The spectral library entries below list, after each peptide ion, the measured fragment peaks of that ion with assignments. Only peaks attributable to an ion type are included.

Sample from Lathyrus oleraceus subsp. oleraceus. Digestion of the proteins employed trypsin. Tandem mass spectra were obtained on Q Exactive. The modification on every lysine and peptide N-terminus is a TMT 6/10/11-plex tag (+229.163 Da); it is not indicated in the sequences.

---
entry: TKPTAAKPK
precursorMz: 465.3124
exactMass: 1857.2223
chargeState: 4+
Mz: [230.170,303.223,331.217,376.275,455.318,473.328,660.477,688.473,901.620,957.616,972.655,1028.653,1073.708,1170.754,1528.021,1858.228]
rel_int: [100,4,10,13,4,67,24,18,5,14,10,15,8,42,10,89]
label: ["whole tag","a1","b1","y1","y2-H2O","y2","a2","b2","y4","b5","y5","b6","y6","y7","y8","prec"]
Assignment confidence: 99%

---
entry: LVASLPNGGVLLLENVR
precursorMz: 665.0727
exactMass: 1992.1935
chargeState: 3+
Mz: [158.092,175.119,186.124,199.181,212.103,214.119,227.175,230.170,243.134,244.093,257.161,269.124,274.187,315.259,326.146,343.254,357.177,371.203,388.230,414.327,442.323,513.360,517.273,572.397,582.381,600.392,630.356,685.481,695.465,713.476,743.441,856.525,955.592,981.592,1010.621,1012.616,1020.606,1021.586,1038.615,1069.635,1183.681,1280.734]
rel_int: [5,21,7,15,21,7,11,27,5,4,4,15,5,12,13,35,7,9,17,6,37,52,20,15,53,100,47,17,35,63,47,48,5,7,6,7,5,7,12,15,14,6]
label: ["y1-NH3","y1","NV-CO internal","LL-CO internal","PN internal","NV internal","LL internal","whole tag","LE internal","EN internal","y2-NH3","PNG internal","y2","a1","PNGG internal","b1","LEN internal","y3-NH3","y3","a2","b2","b3","y4","a4","b4-H2O","b4","y5","a5","b5-H2O","b5","y6","y7","y8","b8","a9","y9","b9-H2O","b9-NH3","b9","y10","y11","y12"]
Assignment confidence: 99%